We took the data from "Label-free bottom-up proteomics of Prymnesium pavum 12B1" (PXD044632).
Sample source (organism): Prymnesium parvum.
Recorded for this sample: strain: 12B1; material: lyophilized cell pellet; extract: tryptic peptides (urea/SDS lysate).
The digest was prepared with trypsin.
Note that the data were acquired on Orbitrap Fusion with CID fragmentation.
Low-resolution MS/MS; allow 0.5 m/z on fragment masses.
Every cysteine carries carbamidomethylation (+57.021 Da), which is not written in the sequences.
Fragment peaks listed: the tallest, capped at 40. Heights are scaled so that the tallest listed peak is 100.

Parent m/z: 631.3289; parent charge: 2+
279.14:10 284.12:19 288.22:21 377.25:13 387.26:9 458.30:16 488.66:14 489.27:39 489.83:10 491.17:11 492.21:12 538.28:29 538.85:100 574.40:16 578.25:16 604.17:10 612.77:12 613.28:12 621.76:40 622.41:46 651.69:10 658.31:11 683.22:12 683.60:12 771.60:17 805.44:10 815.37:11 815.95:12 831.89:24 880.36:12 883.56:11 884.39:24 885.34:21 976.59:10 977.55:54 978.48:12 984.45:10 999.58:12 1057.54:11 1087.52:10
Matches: {"DM[Oxidation]NNLSLAVIR": 0.99}
Formula: C52H92N16O18S
Monoisotopic mass: 1260.6496 Da
Precursor mass error: -5.0 ppm
Protein match: Glutamate-1-semialdehyde 2,1-aminomutase (AB1Y20_022570, A0AB34JHJ5)
Protein's organism: Prymnesium parvum
Measured neutral mass: 1260.643 Da
What each peak is: {"y(2)": 288.22, "b(3)": 377.25, "y(3)": 387.26, "y(4)": 458.30, "b(4)": 491.17, "b(5)": 604.17, "prec-18(2+)": 622.41, "y(6)": 658.31, "y(7)": 771.60, "y(9)": 999.58, "b(10)": 1087.52}